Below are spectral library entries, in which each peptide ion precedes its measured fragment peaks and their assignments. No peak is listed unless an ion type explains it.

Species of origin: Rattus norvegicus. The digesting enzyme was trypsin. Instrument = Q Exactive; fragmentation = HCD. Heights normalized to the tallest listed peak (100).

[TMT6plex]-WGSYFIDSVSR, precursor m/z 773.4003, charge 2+
112.087:10 Imm-R-NH3
120.081:25 Imm-F
136.076:10 Imm-Y
158.092:12 y1-NH3
175.119:46 y1
230.170:100 whole tag
245.124:17 y2-NH3
262.151:9 y2
308.124:3 internal GSY
388.254:9 a1
416.249:14 b1
430.240:10 y4-H2O
448.251:92 y4
455.190:3 internal GSYF
473.271:3 b2
560.302:14 b3
676.362:4 y6
695.368:9 a4
705.353:3 b4-H2O
723.365:24 b4
823.431:3 y7
842.437:4 a5
870.435:32 b5
983.517:4 b6
986.494:4 y8
1098.547:25 b7
1130.551:24 y10
1167.573:3 b8-H2O
1185.575:3 b8
Confidence: 99%

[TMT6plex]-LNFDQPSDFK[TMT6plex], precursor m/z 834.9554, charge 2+
230.170:100 whole tag
315.259:13 a1
343.254:20 b1
376.275:23 y1
457.296:23 b2
523.343:44 y2
576.374:5 a3
638.371:5 y3
719.391:61 b4
725.398:6 y4
819.460:7 a5
822.454:32 y5
847.450:19 b5
932.502:4 y6-H2O
933.482:17 y6-NH3
950.513:6 y6
1146.566:17 b8
1326.649:4 y9
Confidence: 99%

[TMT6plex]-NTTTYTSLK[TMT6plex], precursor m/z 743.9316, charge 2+
230.170:100 whole tag
316.217:9 a1
344.213:42 b1
376.275:50 y1
417.265:10 a2
445.262:20 b2
489.360:8 y2
546.308:10 b3
576.391:23 y3
647.356:30 b4
677.438:30 y4
735.416:7 prec-NH3++
810.419:19 b5
840.504:15 y5
911.466:8 b6
941.548:10 y6
980.490:7 b7-H2O
998.498:9 b7
1111.590:6 b8
1143.644:23 y8
Confidence: 99%

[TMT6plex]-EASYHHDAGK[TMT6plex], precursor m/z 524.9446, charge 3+
110.071:100 Imm-H
136.076:6 Imm-Y
230.170:32 whole tag
253.093:12 internal HD
359.212:5 b1
378.713:11 y5++
433.296:15 y2
504.333:23 y3
517.282:15 b3
535.249:4 b7++
619.362:41 y4
652.347:15 a4
662.333:6 b4-H2O
680.345:23 b4
789.405:13 a5
817.398:11 b5
Confidence: 99%

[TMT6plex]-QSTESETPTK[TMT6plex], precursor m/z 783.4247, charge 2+
230.170:100 whole tag
330.233:21 a1
358.228:50 b1
376.275:37 y1
417.268:2 a2
445.261:20 b2
477.323:3 y2
518.315:6 a3
528.300:2 b3-H2O
546.307:11 b3
556.366:2 y3-H2O
574.376:88 y3
647.357:7 a4
657.340:2 b4-H2O
675.351:30 b4
675.423:32 y4
734.387:3 a5
744.371:2 b5-H2O
762.380:13 b5
774.418:18 prec-H2O++
786.455:2 y5-H2O
804.463:7 y5
863.430:11 a6
873.413:7 b6-H2O
891.424:37 b6
891.499:19 y6
964.476:12 a7
974.466:6 b7-H2O
992.472:39 b7
1020.545:9 y7
1121.587:7 y8
1208.619:26 y9
Confidence: 99%

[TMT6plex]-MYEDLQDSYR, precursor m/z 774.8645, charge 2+
112.087:4 Imm-R-NH3
136.076:32 Imm-Y
158.092:17 y1-NH3
175.119:50 y1
230.170:100 whole tag
242.149:6 internal LQ
244.092:4 internal QD
293.112:4 internal YE
321.156:11 y2-NH3
333.215:21 a1
338.181:5 y2
361.211:24 b1
408.141:4 internal YED
425.214:75 y3
496.279:5 a2
523.214:4 y4-NH3
524.274:7 b2
653.316:14 b3
668.302:4 y5
768.342:73 b4
781.384:54 y6
881.423:16 b5
896.410:4 y7
1009.481:5 b6
1124.513:24 b7
1188.509:18 y9
1211.539:4 b8
Confidence: 99%